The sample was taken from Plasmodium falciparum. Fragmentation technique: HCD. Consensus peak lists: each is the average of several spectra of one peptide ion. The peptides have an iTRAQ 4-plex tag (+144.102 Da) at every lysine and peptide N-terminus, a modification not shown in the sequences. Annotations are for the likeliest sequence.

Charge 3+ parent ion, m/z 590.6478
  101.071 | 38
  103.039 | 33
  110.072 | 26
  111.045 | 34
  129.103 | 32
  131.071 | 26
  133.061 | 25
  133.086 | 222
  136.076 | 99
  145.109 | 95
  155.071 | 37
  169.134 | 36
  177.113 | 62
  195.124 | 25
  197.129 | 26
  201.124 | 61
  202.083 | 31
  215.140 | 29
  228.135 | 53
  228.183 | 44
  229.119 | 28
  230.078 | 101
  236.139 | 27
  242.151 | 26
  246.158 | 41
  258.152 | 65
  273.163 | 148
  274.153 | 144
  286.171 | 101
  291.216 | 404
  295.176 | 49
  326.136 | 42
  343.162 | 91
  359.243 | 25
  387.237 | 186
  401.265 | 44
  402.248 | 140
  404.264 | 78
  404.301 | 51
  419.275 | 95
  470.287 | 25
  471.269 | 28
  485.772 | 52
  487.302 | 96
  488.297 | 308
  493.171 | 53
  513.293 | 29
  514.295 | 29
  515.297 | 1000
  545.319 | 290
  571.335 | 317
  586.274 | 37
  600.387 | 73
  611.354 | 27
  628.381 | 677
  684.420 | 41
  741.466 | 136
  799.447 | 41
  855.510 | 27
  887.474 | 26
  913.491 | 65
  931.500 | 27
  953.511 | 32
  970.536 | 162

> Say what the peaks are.
291.216: y1; 419.275: y2; 586.274: y3; 274.153: b1; 387.237: b2; 515.297: b3; 628.381: b4; 741.466: b5; 855.510: b6; 970.536: b7; 401.265: y2-H2O; 402.248: y2-NH3; 488.297: y3-H3PO4; 295.176: y4-H3PO4 2+; 931.500: y7-H3PO4; 611.354: b4-NH3; 953.511: b7-NH3; 246.158: a1; 359.243: a2; 487.302: a3; 600.387: a4; 197.129: int LT-H2O; 201.124: int DL-CO; 202.083: int ND-CO; 215.140: int LT; 228.135: int LN; 229.119: int DL; 230.078: int ND; 242.151: int IQ; 343.162: int LND; 101.071: imm(Q); 145.109: intact tag

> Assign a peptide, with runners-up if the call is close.
1) EIQILNDLTS[+79.9663]QK	high, 98%

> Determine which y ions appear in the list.
y1, y2 and y3.

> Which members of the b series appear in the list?
b1, b2, b3, b4, b5, b6 and b7.